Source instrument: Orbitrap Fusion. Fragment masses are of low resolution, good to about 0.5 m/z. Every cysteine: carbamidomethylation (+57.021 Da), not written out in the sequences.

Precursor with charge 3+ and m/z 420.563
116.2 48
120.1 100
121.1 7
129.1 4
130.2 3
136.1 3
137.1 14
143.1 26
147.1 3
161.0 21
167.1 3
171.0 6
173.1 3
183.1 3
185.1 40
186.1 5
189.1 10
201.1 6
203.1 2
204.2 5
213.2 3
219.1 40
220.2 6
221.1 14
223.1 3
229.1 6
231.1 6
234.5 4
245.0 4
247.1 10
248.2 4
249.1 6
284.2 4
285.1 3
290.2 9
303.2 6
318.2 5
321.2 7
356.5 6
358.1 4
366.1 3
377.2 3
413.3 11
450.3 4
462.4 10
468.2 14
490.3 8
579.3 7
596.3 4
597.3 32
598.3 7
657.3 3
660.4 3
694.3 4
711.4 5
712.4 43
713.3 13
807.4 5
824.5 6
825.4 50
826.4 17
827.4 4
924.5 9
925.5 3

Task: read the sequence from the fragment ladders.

Neutral mass 1258.667 Da (precursor m/z 420.563, 3+).

y fragments, read from the C-terminus, starting with one water and one proton (19.018):
y? 185.1: +166.1 = a stretch of undetermined residues
y? 321.2: +136.1 = a stretch of undetermined residues
y? 468.2: +147.0 = F
y? 597.3: +129.1 = E
y? 712.4: +115.1 = D
y? 825.4: +113.0 = L/I
y? 924.5: +99.1 = V
End of the y ladder to MH+: 335.2 = a stretch of undetermined residues

Partial sequence: <335.2>VLDEF<136.1><166.1>. L is written for L/I.

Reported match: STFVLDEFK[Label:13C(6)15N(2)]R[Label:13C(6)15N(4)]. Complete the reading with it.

STF accounts for the 335.2 gap (calc. 335.148).
K[Label:13C(6)15N(2)] accounts for the 136.1 gap (calc. 136.109).
R[Label:13C(6)15N(4)] accounts for the 166.1 gap (calc. 166.109).
The whole peptide comes to 1258.668 Da, against 1258.667 measured.

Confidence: firm, 99%
Marked peaks:
120.1	immonium F
161.0	a2
167.1	y1-18
171.0	b2-18
185.1	y1
189.1	b2
318.2	b3-18
321.2	y2
413.3	y6^2
450.3	y3-18
468.2	y3
597.3	y4
598.3	y4 isotope
694.3	y5-18
712.4	y5
713.3	y5 isotope
807.4	y6-18
825.4	y6
826.4	y6 isotope
924.5	y7
925.5	y7 isotope